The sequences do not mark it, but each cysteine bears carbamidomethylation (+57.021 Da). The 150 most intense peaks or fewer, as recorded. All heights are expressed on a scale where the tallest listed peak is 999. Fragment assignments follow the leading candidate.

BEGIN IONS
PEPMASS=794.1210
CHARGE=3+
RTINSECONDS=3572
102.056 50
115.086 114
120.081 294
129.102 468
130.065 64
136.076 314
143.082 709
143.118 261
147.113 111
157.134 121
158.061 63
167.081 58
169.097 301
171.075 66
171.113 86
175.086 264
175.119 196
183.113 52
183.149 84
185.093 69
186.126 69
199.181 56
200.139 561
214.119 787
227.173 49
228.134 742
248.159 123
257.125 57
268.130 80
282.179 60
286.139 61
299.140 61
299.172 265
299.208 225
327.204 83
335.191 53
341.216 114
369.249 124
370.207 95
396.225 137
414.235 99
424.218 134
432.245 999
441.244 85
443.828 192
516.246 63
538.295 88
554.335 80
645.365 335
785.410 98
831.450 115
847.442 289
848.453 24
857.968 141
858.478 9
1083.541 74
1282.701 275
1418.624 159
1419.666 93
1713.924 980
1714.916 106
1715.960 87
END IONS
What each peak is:
- 147.113: y1
- 248.159: y2
- 335.191: y3
- 432.245: y4
- 1713.924: y18
- 143.082: b2
- 214.119: b3
- 327.204: b4
- 441.244: b5
- 554.335: b6
- 129.102: y1-H2O
- 414.235: y4-H2O
- 424.218: b5-NH3
- 115.086: a2
- 186.126: a3
- 299.208: a4
- 228.134: internal AVG
- 268.130: internal PST-H2O
- 286.139: internal PST
- 299.172: internal AIN
- 341.216: internal INI
- 370.207: internal AAIN
- 102.056: E immonium
- 1714.916: y18 13C
What it could be:
1. AAAINIIPSTTGAAKAVGEVLPSTK	90%
Molecular formula: C105H182N28O34
Mass error: +1.6 ppm
Backbone bonds with an ion: 10 of 24
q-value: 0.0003
Measured neutral mass: 2379.341 Da
Order not shown by the fragments: P8-L21

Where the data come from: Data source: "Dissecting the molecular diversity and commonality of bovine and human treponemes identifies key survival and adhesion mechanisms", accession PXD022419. The sample: material: cell pellet. Protein cleavage by trypsin. The peptides were measured on Q Exactive.